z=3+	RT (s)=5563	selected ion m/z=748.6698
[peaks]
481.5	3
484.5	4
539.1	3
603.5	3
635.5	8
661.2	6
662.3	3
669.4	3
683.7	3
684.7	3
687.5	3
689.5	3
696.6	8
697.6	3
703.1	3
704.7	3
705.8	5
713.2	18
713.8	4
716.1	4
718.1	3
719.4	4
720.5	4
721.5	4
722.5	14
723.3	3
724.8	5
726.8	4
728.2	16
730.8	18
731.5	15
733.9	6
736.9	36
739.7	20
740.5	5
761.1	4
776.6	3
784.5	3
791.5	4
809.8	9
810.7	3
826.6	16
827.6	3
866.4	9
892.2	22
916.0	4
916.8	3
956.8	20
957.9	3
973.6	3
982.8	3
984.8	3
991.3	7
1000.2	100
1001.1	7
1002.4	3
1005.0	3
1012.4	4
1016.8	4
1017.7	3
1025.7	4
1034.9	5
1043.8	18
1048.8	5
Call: [Carbamidomethyl]-TSSEMMEWEDGKEYPVIR
Reliability: favoured
Alternatives: n/a
Neutral mass: 2242.988 Da
Fragment assignments:
484.5	y4
776.6	y6
826.6	y13^2
892.2	y14^2
956.8	y15^2
1000.2	y16^2
1043.8	y17^2

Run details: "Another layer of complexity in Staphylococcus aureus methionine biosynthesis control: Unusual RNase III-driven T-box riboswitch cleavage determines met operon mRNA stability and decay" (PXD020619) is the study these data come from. In terms of species, the sample is from Staphylococcus aureus subsp. aureus str. Newman. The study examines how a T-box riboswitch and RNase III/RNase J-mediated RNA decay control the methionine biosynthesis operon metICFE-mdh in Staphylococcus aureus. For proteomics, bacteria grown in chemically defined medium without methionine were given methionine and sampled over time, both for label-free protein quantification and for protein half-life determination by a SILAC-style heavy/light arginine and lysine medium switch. Proteolytic enzyme: trypsin. Fragmentation = CID. MS2 resolution: low (0.5 m/z tolerance).